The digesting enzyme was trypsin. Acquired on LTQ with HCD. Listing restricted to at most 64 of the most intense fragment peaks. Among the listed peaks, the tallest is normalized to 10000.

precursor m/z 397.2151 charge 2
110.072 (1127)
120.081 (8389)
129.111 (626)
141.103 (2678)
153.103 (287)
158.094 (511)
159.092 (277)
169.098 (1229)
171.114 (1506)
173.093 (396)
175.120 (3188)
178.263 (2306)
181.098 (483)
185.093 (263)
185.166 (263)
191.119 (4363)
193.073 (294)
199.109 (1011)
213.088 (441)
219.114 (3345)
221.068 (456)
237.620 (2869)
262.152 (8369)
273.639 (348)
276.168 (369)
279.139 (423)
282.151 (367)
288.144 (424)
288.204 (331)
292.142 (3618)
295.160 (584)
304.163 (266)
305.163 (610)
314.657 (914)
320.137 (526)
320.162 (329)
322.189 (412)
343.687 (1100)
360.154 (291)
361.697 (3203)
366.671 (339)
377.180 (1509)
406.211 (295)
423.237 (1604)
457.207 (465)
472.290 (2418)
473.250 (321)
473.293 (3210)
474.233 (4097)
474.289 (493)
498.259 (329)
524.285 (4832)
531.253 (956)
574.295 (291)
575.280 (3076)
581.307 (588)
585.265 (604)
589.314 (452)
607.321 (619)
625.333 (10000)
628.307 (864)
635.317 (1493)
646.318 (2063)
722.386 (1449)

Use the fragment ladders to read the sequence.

A precursor at m/z 397.2151 with charge 2+ means a neutral mass of 792.416 Da.

y series (read from the C-terminus; start 19.018, water plus a proton):
y1 175.120: +156.102 = R
y2 322.189: +147.069 = F
y3 423.237: +101.048 = T
y4 524.285: +101.048 = T
y5 625.333: +101.048 = T
y6 722.386: +97.053 = P
Delta mass, final y ion to intact peptide (MH+): 71.04 = A

The spectrum matches APTTTFR, whose calculated mass is 792.413 Da.

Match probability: 0.99
Matched peaks: 625.33 y5, 120.08 immonium F, 524.29 y4, 361.70 y6(2+), 175.12 y1, 141.10 a2, 423.24 y3, 722.39 y6, 169.10 b2, 607.32 y5-H2O, 305.16 y2-NH3, 158.09 y1-NH3, 322.19 y2, 406.21 y3-NH3, 304.16 y5-H2O(2+)